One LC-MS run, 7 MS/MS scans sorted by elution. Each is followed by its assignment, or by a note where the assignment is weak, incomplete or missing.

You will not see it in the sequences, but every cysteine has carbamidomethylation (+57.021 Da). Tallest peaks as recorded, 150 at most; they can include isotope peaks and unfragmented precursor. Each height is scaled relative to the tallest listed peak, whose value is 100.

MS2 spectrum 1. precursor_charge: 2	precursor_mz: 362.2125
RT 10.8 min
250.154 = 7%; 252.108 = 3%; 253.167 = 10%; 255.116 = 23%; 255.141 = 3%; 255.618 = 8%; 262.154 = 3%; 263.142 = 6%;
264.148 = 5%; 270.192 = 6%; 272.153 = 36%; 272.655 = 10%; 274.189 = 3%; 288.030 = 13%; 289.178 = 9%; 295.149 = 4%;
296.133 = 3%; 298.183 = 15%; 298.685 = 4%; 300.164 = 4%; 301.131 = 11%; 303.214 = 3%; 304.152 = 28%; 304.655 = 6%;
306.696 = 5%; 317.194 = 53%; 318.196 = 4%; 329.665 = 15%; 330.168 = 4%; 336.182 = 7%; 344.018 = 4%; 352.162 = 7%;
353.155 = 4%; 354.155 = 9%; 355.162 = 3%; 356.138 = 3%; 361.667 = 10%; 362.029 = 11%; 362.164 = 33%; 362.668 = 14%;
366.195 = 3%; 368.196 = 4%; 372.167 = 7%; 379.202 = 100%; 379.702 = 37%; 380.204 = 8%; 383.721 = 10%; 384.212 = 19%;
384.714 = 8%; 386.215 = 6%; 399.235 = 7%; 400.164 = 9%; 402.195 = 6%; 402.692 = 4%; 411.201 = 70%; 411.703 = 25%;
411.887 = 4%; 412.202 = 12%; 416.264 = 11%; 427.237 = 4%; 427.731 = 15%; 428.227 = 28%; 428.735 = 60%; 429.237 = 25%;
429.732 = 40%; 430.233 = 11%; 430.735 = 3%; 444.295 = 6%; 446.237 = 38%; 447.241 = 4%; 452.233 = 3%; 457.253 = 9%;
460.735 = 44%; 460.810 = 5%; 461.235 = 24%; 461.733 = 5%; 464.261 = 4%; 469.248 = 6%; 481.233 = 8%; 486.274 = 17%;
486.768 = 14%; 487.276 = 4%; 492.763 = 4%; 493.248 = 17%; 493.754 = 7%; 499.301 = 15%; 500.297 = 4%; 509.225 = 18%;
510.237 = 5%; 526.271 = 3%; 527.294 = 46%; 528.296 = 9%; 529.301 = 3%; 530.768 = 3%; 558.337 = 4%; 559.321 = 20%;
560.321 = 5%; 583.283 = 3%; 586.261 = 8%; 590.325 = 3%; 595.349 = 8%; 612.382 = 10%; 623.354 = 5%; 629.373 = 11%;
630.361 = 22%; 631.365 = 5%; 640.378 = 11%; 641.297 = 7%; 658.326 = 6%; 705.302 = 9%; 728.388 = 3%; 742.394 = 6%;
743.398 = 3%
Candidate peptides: unidentified
Part of the spectrum fits: IREQLEAAR/3 at m/z 362.54, with 270.192 b2 | 317.194 y3 | 399.235 b3 | 446.237 y4 | 527.294 b4 | 559.321 y5 | 640.378 b5

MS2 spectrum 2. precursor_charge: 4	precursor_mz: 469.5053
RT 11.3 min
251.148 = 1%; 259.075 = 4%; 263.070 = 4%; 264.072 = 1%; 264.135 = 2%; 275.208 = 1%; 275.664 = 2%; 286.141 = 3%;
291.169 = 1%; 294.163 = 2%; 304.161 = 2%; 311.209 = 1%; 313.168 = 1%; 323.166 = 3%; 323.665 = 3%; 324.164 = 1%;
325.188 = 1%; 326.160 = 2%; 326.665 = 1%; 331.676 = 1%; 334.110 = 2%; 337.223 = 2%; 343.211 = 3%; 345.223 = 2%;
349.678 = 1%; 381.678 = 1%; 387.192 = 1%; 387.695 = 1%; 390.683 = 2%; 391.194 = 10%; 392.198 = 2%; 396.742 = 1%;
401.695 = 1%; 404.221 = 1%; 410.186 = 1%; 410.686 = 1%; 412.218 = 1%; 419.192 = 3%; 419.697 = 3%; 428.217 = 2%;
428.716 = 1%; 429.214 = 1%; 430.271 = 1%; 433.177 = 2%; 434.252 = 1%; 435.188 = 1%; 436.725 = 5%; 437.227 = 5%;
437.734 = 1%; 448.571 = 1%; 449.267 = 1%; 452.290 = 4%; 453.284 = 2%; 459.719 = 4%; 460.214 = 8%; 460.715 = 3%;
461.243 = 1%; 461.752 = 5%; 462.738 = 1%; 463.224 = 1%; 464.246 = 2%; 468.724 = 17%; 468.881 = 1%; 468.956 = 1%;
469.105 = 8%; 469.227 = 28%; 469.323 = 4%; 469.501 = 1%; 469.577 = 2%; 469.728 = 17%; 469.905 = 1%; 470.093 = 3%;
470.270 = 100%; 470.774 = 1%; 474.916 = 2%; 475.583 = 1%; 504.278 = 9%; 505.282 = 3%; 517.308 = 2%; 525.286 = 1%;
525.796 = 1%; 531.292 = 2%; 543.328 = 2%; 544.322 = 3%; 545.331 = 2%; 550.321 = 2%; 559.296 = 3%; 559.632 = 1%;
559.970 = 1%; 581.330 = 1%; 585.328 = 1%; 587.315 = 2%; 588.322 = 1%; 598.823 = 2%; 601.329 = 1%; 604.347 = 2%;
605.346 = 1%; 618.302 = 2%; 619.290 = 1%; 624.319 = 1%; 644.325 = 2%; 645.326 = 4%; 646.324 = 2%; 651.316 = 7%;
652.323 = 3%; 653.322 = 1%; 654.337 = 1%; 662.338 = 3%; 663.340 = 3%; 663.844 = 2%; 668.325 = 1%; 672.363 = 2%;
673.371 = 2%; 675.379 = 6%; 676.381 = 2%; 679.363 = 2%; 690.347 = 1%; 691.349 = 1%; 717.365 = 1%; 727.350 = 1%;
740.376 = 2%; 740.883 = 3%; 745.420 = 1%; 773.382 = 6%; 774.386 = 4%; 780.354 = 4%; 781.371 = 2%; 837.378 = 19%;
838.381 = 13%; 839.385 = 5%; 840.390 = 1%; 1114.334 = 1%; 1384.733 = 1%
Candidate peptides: unassigned
Part of the spectrum fits: VGEM[Oxidation]ISER/2 at m/z 468.73, with 286.141 b3 | 304.161 y2 | 391.194 y3 | 433.177 b4 | 504.278 y4 | 651.316 y5 | 780.354 y6 | 837.378 y7

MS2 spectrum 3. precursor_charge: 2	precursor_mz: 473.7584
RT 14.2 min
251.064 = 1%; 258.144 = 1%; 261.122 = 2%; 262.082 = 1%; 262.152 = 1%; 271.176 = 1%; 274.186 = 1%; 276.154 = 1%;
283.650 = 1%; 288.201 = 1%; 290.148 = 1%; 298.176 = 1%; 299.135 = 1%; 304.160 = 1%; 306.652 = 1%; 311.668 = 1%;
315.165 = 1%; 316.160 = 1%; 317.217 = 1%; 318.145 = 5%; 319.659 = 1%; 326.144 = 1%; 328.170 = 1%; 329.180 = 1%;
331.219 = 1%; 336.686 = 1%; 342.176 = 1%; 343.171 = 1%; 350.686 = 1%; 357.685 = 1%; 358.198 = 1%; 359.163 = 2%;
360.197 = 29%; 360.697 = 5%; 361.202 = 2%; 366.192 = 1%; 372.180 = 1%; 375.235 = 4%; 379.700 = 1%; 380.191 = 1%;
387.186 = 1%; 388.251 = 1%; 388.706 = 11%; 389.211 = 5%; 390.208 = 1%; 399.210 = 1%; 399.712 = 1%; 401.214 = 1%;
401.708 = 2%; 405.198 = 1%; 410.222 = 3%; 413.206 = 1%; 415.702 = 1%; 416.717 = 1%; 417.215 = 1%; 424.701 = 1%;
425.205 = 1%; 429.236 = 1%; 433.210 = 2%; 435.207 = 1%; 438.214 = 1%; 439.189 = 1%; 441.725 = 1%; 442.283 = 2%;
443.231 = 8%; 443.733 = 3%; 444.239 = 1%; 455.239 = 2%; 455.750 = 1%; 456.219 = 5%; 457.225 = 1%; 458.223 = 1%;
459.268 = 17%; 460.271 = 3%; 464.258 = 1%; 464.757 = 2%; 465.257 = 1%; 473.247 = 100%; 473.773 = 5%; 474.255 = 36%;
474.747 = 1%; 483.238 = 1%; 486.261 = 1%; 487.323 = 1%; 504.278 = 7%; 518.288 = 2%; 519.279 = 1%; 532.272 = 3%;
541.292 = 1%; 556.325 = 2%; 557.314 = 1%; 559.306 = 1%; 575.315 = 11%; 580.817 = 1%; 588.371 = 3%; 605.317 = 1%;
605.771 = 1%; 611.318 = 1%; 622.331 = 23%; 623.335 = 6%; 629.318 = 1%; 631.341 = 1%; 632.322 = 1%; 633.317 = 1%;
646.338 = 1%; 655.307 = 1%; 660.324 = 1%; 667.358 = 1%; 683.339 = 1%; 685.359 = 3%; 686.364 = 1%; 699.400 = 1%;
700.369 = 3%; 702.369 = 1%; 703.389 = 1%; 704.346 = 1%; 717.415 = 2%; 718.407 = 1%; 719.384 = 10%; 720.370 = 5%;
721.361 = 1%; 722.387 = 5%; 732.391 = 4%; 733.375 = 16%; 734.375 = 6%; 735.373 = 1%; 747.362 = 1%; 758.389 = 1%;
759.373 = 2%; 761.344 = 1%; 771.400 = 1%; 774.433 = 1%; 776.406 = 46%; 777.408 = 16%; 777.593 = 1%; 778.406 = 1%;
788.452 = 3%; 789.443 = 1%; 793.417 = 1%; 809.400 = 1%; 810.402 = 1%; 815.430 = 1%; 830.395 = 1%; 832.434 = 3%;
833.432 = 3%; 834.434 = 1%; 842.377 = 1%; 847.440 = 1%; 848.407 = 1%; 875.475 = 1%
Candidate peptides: {"AVGPYVNAR": 0.95}
Labelled peaks: 360.197 y3 | 459.268 y4 | 622.331 y5 | 311.668 y5++ | 719.384 y6 | 776.406 y7 | 388.706 y7++ | 875.475 y8 | 343.171 y3-NH3 | 759.373 y7-NH3 | 380.191 y7-NH3++ | 464.757 p-H2O++ | 261.122 internal PY | 318.145 internal GPY | 417.215 internal VGPY | 361.202 y3 isotope | 389.211 y7++ isotope | 460.271 y4 isotope | 465.257 p-H2O++ isotope | 623.335 y5 isotope | 777.408 y7 isotope | 778.406 y7 2nd isotope

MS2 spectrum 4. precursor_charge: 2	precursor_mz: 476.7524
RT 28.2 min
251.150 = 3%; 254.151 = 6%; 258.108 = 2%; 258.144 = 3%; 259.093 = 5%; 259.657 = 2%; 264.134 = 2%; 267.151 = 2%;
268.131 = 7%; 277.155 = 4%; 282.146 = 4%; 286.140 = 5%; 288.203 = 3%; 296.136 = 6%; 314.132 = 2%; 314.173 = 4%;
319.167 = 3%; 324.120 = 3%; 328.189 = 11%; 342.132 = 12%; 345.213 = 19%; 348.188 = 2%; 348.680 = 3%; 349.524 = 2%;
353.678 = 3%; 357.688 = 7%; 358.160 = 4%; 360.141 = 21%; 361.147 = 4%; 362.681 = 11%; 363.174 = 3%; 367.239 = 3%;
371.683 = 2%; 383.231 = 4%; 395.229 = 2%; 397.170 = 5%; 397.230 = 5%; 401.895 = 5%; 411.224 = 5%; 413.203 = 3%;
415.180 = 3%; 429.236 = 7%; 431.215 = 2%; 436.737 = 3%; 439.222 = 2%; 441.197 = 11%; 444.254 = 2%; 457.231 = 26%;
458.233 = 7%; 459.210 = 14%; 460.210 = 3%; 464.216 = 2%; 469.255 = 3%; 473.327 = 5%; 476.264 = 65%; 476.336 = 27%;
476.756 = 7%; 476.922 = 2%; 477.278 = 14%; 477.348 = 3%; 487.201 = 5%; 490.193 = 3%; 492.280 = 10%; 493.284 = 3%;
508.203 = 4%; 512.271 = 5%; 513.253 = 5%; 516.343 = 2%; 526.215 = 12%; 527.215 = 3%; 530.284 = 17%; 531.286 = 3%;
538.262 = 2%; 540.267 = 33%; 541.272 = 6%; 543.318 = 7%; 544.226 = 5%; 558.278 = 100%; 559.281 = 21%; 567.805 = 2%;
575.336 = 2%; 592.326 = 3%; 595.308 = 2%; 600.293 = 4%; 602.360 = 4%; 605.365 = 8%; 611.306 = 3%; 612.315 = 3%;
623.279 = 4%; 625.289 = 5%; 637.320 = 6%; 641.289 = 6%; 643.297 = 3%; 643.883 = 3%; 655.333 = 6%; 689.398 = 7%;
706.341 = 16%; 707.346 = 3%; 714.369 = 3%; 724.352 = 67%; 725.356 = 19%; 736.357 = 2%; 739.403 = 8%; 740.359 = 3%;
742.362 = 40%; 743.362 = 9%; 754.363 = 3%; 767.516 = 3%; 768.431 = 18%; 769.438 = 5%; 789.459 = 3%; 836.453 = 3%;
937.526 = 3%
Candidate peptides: no reliable match

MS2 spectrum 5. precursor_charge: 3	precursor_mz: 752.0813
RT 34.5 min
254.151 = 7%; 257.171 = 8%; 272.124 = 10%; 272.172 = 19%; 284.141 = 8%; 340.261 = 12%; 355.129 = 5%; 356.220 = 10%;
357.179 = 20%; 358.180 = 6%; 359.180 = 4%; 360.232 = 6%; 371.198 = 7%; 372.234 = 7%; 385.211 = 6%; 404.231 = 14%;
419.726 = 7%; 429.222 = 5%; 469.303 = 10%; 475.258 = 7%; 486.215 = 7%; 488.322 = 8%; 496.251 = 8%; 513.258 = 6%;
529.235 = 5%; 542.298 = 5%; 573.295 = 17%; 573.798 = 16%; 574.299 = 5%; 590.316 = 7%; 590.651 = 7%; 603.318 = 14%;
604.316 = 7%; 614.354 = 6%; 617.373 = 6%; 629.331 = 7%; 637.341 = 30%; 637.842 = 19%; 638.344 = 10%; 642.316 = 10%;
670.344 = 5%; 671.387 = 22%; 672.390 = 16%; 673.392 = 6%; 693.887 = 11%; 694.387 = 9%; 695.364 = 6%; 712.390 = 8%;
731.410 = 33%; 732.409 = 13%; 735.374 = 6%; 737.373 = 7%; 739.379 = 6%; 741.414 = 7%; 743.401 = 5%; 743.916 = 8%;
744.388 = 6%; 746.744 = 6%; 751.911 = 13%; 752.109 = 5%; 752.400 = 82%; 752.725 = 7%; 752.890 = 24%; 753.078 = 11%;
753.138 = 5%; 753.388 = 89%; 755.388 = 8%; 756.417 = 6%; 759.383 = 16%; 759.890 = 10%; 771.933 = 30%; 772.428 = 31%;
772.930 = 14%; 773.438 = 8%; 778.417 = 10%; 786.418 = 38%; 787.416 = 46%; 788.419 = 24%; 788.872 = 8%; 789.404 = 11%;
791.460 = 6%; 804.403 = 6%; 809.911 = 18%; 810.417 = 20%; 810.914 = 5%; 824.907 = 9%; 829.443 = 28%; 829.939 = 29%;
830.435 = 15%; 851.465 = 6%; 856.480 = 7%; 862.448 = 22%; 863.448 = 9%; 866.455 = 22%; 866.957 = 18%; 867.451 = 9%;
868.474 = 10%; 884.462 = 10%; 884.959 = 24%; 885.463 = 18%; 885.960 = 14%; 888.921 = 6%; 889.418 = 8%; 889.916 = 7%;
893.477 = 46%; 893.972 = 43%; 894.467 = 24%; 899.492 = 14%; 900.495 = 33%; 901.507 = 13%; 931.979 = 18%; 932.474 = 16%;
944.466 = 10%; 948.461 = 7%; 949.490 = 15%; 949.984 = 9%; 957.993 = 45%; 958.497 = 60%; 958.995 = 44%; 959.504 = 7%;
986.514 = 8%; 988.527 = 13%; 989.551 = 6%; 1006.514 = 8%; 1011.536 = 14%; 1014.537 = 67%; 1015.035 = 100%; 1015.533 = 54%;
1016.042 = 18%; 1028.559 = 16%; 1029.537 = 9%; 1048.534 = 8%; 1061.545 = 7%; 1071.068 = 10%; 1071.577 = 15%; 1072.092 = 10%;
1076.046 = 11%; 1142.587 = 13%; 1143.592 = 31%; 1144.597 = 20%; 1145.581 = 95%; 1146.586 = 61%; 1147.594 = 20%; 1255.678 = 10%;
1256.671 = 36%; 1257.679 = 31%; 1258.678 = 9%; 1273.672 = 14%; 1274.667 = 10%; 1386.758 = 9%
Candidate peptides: not identified
Part of the spectrum fits: FVLDQINGPLWAK/2 at m/z 750.92, with 404.231 y3 | 475.258 b4 | 603.318 b5 | 671.387 y6 | 830.435 b7

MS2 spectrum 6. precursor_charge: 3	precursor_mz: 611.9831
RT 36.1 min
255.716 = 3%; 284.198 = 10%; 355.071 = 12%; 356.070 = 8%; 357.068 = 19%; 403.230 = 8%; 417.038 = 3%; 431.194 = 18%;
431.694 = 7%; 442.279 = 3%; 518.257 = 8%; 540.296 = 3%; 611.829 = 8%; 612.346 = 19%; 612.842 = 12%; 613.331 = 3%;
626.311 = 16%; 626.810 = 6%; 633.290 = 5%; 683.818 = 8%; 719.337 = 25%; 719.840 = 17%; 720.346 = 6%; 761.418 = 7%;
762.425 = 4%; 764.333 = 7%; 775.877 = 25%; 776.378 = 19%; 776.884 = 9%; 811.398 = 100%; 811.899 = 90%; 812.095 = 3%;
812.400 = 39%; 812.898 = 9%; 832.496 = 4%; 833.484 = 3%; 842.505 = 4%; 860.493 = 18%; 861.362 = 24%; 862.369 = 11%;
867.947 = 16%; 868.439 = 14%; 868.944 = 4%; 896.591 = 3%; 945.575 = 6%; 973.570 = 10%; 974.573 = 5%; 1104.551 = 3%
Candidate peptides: no reliable match

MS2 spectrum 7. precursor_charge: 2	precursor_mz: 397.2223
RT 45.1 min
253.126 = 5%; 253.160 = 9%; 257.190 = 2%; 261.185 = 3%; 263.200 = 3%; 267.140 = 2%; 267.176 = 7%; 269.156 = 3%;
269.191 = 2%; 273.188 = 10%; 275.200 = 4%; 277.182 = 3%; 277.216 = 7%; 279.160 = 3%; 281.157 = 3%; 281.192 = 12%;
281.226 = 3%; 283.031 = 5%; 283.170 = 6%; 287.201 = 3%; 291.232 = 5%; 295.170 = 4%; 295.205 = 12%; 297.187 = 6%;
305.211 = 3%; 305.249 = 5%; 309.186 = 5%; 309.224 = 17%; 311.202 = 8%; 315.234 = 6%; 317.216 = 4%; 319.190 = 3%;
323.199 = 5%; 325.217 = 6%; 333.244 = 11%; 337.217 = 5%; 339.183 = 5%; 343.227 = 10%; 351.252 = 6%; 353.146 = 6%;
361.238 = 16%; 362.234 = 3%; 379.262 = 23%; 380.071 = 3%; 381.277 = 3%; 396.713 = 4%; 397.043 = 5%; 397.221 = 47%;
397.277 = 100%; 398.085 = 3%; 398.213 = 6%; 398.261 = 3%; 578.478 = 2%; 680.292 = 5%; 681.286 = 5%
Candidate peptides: unassigned

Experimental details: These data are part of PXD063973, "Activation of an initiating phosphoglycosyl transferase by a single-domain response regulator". Organism of origin: Myxococcus xanthus DK 1622. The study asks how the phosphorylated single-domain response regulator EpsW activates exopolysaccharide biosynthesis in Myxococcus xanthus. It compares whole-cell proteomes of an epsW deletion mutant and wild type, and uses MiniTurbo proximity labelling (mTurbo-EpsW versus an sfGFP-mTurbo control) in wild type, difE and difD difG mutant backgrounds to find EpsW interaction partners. Recorded for this sample: strain: DK1622 background; material: cells. The proteins underwent trypsin digestion. Mass spectrometer: Orbitrap Exploris 480. Fragmentation method: HCD.